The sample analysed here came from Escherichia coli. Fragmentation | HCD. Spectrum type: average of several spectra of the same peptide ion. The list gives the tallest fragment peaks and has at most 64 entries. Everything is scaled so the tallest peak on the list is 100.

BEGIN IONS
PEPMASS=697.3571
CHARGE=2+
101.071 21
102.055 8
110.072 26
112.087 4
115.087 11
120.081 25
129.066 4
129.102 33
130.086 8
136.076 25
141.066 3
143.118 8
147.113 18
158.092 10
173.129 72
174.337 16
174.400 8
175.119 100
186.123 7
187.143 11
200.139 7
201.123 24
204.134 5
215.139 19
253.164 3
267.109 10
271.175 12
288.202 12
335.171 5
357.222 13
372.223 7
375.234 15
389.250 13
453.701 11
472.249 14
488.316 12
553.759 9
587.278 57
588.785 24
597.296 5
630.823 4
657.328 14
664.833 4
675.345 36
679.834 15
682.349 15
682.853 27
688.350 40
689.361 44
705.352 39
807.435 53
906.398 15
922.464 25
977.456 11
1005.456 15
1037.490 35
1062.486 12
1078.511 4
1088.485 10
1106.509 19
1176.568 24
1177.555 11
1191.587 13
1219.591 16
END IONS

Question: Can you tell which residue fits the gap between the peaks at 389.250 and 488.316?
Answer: The two peaks differ by 99.066; this matches valine (V), residue mass 99.068.

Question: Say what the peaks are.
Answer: 112.087 immonium R-17, 158.092 y1-17, 173.129 a2, 175.119 y1, 187.143 internal-TL-28, 201.123 b2, 215.139 internal-TL, 271.175 y2-17, 288.202 y2, 357.222 b3, 372.223 y3-17, 389.250 y3, 453.701 b7^2+, 472.249 b4, 488.316 y4, 553.759 b9^2+, 587.278 b5, 588.785 y9-17^2+, 597.296 y9^2+, 689.361 y5-17, 807.435 y6, 906.398 b7, 922.464 y7, 977.456 a8, 1005.456 b8, 1037.490 y8, 1078.511 a9, 1088.485 b9-18, 1106.509 b9, 1176.568 y9-17, 1177.555 y9-17 M+1, 1191.587 a10, 1219.591 b10

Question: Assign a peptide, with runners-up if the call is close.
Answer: SLRDDTW(+31.99)VTLR
Conf.: confident

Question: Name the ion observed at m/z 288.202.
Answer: The ion y2 accounts for m/z 288.202: the last 2 residues (LR), charge 1+.

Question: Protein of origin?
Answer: Protein YgiW (ygiW, P0ADU5), residues 54 to 64.

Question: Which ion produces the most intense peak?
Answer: Ion y1 is the peak at m/z 175.119: the last residue (R), charge 1+.